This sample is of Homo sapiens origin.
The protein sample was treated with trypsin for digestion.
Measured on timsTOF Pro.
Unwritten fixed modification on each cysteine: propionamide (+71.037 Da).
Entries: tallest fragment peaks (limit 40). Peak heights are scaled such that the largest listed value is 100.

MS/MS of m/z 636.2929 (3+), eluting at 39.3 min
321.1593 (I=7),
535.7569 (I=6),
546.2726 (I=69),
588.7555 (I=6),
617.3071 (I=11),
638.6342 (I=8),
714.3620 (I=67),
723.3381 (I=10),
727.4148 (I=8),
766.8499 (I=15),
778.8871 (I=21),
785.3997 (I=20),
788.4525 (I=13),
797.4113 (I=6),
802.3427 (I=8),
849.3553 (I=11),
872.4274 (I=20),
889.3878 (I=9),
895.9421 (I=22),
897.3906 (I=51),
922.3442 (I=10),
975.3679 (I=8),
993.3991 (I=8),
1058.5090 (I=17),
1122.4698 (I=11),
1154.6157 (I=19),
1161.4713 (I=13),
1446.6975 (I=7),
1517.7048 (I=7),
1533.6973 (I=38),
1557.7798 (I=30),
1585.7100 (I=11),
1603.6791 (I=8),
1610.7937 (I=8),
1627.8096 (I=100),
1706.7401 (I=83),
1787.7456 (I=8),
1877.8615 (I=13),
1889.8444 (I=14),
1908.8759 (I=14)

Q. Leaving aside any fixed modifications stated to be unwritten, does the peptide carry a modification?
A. Negative.

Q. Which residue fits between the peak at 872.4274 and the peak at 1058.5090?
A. Observed difference: 186.0816. Matching residue: tryptophan (W). Residue mass: 186.0793.

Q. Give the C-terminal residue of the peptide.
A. K = lysine.

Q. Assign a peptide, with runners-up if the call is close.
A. LSCSYSHWSAPAPQCK
Confidence: 99%
Not ruled out: none

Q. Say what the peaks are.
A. 321.1593 -> y2; 546.2726 -> y4; 617.3071 -> y5; 714.3620 -> y6; 785.3997 -> y7; 872.4274 -> y8; 1058.5090 -> y9; 723.3381 -> y12++; 766.8499 -> y13++; 1706.7401 -> y14; 897.3906 -> y15++; 849.3553 -> b7; 1122.4698 -> b9

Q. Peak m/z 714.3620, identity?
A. m/z 714.3620 is assigned as y6, that is, the last 6 residues (PAPQCK), charge 1+.

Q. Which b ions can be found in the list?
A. b7 and b9.

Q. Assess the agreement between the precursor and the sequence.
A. m/z (calc) = 636.2907; error = +3.5 ppm.

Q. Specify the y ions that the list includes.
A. y2, y4, y5, y6, y7, y8, y9, y12, y13, y14 and y15.